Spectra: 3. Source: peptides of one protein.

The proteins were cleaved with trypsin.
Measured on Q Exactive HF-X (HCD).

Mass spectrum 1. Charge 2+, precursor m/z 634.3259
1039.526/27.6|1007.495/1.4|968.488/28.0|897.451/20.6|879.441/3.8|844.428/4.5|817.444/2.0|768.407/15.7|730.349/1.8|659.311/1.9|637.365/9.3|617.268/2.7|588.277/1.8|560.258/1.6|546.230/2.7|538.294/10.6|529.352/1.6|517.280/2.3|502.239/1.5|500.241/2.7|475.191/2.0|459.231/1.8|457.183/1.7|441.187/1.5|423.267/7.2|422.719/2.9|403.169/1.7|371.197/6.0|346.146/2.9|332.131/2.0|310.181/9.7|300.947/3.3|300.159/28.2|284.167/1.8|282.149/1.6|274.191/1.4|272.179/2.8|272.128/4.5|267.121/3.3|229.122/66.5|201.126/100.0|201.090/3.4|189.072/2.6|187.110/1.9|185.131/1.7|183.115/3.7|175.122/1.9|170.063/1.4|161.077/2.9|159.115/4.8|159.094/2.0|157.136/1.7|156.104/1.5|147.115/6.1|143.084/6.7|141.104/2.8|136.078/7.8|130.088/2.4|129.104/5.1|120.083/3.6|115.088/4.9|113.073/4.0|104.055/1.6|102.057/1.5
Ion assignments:
147.115: y1
310.181: y2
423.267: y3
538.294: y4
637.365: y5
768.407: y6
897.451: y7
968.488: y8
1039.526: y9
229.122: b2
300.159: b3
371.197: b4
500.241: b5
730.349: b7
129.104: y1-18
130.088: y1-17
879.441: y7-18
282.149: b3-18
201.126: a2
115.088: AA-28 internal
143.084: AA internal
157.136: LA-28 internal
185.131: LA internal
201.090: AE internal
272.128: AAE internal
332.131: AEM internal
346.146: MVD internal
403.169: AAEM internal
459.231: MVDL internal
475.191: EMVD internal
102.057: imm E
104.055: imm M
136.078: imm Y
Peptide: DLAAEMVDLYK
Est. probability: 99%

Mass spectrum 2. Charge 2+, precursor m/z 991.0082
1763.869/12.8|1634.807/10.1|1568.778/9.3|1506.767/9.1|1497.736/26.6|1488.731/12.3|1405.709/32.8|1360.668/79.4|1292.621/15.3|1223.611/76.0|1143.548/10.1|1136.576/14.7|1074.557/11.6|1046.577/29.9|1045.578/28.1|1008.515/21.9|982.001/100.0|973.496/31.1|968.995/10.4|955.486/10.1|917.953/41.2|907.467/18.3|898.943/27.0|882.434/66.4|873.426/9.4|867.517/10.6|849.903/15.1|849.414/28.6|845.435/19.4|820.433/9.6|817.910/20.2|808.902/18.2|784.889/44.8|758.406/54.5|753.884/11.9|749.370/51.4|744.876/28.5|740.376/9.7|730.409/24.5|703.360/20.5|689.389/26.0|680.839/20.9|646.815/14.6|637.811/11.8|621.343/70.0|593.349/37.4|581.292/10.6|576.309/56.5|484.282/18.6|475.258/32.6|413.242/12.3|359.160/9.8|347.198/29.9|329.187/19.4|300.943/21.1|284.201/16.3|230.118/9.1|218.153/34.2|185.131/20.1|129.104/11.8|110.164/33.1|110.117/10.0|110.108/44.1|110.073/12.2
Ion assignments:
218.153: y2
347.198: y3
475.258: y4
576.309: y5
689.389: y6
820.433: y7
907.467: y8
1008.515: y9
1136.576: y10
1223.611: y11
1360.668: y12
680.839: y12^2
1497.736: y13
749.370: y13^2
1568.778: y14
784.889: y14^2
849.414: y15^2
898.943: y16^2
955.486: y17^2
185.131: b2
284.201: b3
413.242: b4
484.282: b5
621.343: b6
758.406: b7
845.435: b8
973.496: b9
1074.557: b10
581.292: b11^2
1292.621: b12
646.815: b12^2
1405.709: b13
703.360: b13^2
1506.767: b14
753.884: b14^2
1634.807: b15
817.910: b15^2
1763.869: b16
882.434: b16^2
917.953: b17^2
129.104: y1-18
329.187: y3-18
637.811: b12-18^2
1488.731: b14-18
744.876: b14-18^2
808.902: b15-18^2
873.426: b16-18^2
593.349: a6
730.409: a7
982.001: precursor-18^2
230.118: QT internal
359.160: TQE internal
110.073: imm H
Peptide: ALVEAHHSQTSMLTQEAK
Est. probability: 99%

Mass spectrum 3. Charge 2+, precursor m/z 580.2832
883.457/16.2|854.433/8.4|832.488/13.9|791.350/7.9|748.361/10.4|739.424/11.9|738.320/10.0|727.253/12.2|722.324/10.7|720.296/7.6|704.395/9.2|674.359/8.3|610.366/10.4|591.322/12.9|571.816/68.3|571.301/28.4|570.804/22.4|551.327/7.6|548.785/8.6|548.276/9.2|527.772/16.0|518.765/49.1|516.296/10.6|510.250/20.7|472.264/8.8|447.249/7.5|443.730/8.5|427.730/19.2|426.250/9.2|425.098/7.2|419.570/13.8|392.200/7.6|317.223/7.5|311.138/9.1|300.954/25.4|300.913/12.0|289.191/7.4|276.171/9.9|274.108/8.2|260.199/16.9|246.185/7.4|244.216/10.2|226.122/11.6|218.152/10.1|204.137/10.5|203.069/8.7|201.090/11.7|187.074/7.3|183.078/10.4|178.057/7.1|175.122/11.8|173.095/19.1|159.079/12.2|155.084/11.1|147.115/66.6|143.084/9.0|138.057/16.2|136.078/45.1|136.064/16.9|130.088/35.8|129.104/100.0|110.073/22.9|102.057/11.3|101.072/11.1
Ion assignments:
147.115: y1
218.152: y2
289.191: y3
426.250: y4
610.366: y6
739.424: y7
443.730: y8^2
203.069: b2
274.108: b3
129.104: y1-18
130.088: y1-17
102.057: imm E
110.073: imm H
Peptide: SDAM[Oxidation]EAIHAAK
Est. probability: 99%

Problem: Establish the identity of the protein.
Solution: PTS lactose/cellobiose transporter subunit IIA (CKN69_01830, A0A4R9CKQ2, Carnobacterium divergens).

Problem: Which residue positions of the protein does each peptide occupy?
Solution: SDAMEAIHAAK (22-32), ALVEAHHSQTSMLTQEAK (49-66), DLAAEMVDLYK (91-101).

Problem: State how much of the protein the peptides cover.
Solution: Residues covered: 40; residues in the protein: 109; coverage: 37%.